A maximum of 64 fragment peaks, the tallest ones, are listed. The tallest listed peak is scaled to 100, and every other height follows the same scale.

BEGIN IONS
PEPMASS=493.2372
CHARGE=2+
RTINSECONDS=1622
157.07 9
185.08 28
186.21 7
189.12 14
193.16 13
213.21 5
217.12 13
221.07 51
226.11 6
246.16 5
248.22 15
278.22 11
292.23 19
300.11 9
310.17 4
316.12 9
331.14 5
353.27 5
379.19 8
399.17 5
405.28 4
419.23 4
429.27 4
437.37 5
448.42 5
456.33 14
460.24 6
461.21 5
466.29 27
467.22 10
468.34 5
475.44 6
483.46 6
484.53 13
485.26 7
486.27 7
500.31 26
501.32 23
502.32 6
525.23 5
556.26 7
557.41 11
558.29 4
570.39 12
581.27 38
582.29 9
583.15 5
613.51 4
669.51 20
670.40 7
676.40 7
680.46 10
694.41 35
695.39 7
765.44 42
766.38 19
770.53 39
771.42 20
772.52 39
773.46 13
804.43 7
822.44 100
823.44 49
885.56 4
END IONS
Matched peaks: {"a2": 193.16, "b2": 221.07, "y2": 248.22, "b3": 292.23, "y3": 379.19, "b4": 405.28, "y4": 466.29, "y4 isotope": 467.22, "precursor-18^2+": 484.53, "y5": 581.27, "y5 isotope": 582.29, "y6-18": 676.40, "y6": 694.41, "y6 isotope": 695.39, "y7": 765.44, "y7 isotope": 766.38, "y8-18": 804.43, "y8": 822.44, "y8 isotope": 823.44}
Sequence: YGAIDSMTK, 0.99
Modified residues: none; Theoretical neutral mass: 984.4586 Da; Error: +1.2 ppm; Share of listed intensity explained: 50%; Order not shown by the fragments: T8-K9

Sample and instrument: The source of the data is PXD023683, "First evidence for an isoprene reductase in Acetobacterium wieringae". Digestion: trypsin. The fragmentation method was HCD, and the measurements were made on Orbitrap Fusion Lumos. Fragments were measured at unit resolution, so match them within 0.5 m/z.